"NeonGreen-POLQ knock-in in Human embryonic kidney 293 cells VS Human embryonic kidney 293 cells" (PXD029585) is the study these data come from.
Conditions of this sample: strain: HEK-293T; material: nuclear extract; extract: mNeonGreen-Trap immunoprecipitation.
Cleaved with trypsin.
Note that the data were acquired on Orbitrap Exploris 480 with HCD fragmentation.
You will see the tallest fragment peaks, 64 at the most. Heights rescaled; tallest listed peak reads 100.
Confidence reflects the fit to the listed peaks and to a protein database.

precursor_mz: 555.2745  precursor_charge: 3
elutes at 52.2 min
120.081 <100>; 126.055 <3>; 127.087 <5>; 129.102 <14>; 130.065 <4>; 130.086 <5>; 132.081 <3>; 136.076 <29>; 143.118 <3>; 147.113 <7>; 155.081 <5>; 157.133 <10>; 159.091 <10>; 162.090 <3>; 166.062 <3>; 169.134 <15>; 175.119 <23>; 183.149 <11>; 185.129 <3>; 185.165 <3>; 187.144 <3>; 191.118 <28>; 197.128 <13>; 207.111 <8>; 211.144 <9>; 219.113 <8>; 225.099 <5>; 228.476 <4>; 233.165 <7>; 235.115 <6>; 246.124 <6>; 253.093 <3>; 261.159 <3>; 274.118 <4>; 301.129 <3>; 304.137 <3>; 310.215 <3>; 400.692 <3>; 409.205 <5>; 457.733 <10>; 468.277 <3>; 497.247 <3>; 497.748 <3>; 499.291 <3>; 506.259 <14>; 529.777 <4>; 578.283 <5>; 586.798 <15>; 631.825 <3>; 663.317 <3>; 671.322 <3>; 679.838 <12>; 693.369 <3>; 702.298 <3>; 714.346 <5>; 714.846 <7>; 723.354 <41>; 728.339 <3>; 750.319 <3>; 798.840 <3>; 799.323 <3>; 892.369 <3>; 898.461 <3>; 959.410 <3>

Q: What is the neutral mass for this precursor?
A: A neutral mass of 1662.802 Da follows from (m/z − 1.00728) × 3.

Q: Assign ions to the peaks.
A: y1 175.119, y3 468.277, y8^2 529.777, y9^2 586.798, y10^2 679.838, y11^2 723.354, b2 219.113, y9-NH3^2 578.283, y10-NH3^2 671.322, y11-H2O^2 714.346, y11-NH3^2 714.846, a2 191.118, FL-CO internal 233.165, SW-CO internal 246.124, FL internal 261.159, SW internal 274.118, WN internal 301.129, Imm-F 120.081, Imm-W 159.091

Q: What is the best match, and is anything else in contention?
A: {"AFSWNSNFLEHRR": "99%"}

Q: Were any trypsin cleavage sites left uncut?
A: No cut occurred after R12, so the count is 1.

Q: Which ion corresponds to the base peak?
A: Peak at m/z 120.081, assigned Imm-F: the immonium ion of phenylalanine.